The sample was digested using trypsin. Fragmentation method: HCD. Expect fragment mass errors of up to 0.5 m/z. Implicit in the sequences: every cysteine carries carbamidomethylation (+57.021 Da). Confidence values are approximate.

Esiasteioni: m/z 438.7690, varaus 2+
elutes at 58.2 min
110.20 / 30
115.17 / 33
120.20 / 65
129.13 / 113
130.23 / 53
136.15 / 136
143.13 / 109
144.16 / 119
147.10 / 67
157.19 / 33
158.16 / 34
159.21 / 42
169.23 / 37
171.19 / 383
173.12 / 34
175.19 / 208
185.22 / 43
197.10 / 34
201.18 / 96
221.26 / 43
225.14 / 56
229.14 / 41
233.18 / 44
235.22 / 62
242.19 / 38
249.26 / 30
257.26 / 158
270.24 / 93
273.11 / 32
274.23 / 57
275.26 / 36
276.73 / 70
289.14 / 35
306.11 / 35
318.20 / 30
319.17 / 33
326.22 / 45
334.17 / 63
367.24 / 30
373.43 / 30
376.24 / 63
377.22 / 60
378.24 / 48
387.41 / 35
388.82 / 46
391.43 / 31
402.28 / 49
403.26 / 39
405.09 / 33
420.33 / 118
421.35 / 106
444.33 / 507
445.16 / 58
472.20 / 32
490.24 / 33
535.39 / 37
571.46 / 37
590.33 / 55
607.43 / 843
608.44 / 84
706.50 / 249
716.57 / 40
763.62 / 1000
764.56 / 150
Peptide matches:
1. IGVYGIVR, very strong
Modifications: none; Molecular formula: C41H69N11O10; Monoisotopic mass: 875.5229 Da; Mass error: +0.6 ppm; Explained intensity: 65%; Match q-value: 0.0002; From protein: Probable 3-hydroxyacyl-CoA dehydrogenase (DR_2477, P83589); Organism: Deinococcus radiodurans; Residues whose order the peaks leave open: none
Ions assigned: 136.15 = imm Y, 143.13 = a2, 157.19 = y1-H2O, 158.16 = y1-NH3, 171.19 = b2, 175.19 = y1, 242.19 = a3, 257.26 = y2-NH3, 270.24 = b3, 274.23 = y2, 387.41 = y3, 444.33 = y4, 445.16 = y4 13C, 490.24 = b5, 607.43 = y5, 608.44 = y5 13C, 706.50 = y6, 763.62 = y7, 764.56 = y7 13C